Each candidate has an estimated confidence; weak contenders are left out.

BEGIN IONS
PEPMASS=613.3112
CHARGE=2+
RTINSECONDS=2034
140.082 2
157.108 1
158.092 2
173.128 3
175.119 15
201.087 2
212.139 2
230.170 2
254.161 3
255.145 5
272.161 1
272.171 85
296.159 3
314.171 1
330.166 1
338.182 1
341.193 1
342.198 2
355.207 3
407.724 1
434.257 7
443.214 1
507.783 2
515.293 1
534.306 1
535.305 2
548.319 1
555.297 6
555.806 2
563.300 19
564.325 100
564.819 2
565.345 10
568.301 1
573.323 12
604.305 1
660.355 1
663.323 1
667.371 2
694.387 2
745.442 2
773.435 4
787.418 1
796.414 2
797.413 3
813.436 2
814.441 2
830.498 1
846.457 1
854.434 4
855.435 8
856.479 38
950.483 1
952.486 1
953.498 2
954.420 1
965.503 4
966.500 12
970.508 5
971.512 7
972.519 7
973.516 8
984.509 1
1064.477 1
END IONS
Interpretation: [TMTpro]-EEPLT[Phospho]PR
Conf.: very high
Alternative assignments: n/a
Elemental formula: C44[13C]7H86N11[15N]2O19P
Mass error: +0.2 ppm
Share of listed intensity explained: 70%
Protein: Phosphatidylinositol 3,4,5-trisphosphate 5-phosphatase 2 (INPPL1, O15357)
Observed mass: 1224.608 Da
Residues whose order the peaks leave open: none
Annotated peaks:
- 564.325: parent-H3PO4^2
- 272.171: y2
- 856.479: b5-H3PO4
- 563.300: b2
- 175.119: y1
- 565.345: y5-H3PO4
- 434.257: b1
- 255.145: y2-NH3
- 773.435: b4
- 254.161: y2-H2O
- 355.207: y3-H3PO4
- 694.387: y6-H3PO4
- 158.092: y1-NH3
- 745.442: a4
- 535.305: a2
- 660.355: b3
- 604.305: parent-H2O^2
- 157.108: y1-H2O
- 663.323: y5

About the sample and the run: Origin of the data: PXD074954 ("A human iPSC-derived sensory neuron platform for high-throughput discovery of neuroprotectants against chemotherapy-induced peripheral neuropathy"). Sampled organism(s): Homo sapiens. For digestion, trypsin was used. Fragment spectra were generated by HCD and measured on Orbitrap Ascend.